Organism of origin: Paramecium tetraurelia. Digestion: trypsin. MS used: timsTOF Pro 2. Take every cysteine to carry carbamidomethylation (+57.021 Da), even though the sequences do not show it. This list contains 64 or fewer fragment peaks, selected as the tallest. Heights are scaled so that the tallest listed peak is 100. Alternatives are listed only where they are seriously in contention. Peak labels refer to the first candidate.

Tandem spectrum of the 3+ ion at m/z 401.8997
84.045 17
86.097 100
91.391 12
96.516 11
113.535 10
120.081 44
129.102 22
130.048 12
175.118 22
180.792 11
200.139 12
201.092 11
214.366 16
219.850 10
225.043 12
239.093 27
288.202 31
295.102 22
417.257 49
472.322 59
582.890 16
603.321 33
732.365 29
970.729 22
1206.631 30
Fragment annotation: 175.118 y1; 288.202 y2; 472.322 y4; 417.257 b3; 603.321 b5; 732.365 b6; 84.045 imm(E-H2O); 86.097 imm(L/I); 120.081 imm(F)
Top hit: RLFEGEALIR (0.99)
Modifications: none
Calculated monoisotopic mass: 1202.6772 Da
Bonds covered: 5 of 9
Neutral mass: 1202.677 Da
Residues the ladder does not order: R1-F3, E4-G5, A7-L8